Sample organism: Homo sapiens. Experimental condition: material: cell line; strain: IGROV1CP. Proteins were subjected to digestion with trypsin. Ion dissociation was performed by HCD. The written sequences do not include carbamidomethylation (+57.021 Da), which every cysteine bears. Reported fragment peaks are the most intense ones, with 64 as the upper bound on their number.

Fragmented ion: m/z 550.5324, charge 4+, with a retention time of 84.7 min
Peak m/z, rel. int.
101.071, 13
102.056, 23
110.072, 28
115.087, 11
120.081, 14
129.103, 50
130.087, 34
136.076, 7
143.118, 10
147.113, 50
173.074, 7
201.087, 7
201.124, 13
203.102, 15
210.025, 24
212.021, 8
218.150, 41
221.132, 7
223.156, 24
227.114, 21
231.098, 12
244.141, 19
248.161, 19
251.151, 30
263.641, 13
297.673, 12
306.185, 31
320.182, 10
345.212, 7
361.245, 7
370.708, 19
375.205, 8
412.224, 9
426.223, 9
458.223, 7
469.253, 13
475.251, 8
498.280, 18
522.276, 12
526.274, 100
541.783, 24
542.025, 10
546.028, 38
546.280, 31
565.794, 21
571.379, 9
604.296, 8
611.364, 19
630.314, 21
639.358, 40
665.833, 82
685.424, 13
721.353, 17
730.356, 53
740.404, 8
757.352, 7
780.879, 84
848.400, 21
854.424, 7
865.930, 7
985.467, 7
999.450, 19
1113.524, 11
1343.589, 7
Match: SRPQGLTEAEQRELEQEAK
Assignment confidence: 99%
Modified residues: none | Elemental formula: C90H151N29O35 | Monoisotopic mass: 2198.0927 Da | Explained intensity: 70% | Cleavages seen: 12 of 18 | Measured neutral mass: 2198.100 Da | Order not shown by the fragments: S1-R2, P3-Q4, Q11-L14, Q16-E17
Assigned peaks:
- 147.113: y1
- 218.150: y2
- 475.251: y4
- 604.296: y5
- 565.794: y9++
- 630.314: y10++
- 665.833: y11++
- 730.356: y12++
- 780.879: y13++
- 865.930: y15++
- 244.141: b2
- 469.253: b4
- 526.274: b5
- 263.641: b5++
- 639.358: b6
- 320.182: b6++
- 740.404: b7
- 370.708: b7++
- 129.103: y1-H2O
- 130.087: y1-NH3
- 201.124: y2-NH3
- 458.223: y4-NH3
- 721.353: y12-H2O++
- 227.114: b2-NH3
- 426.223: b8-H2O++
- 854.424: b15-NH3++
- 498.280: a5
- 611.364: a6
- 546.028: prec-H2O++++
- 546.280: prec-NH3++++
- 201.087: internal EA
- 203.102: internal TE-CO
- 231.098: internal TE
- 101.071: imm Q
- 102.056: imm E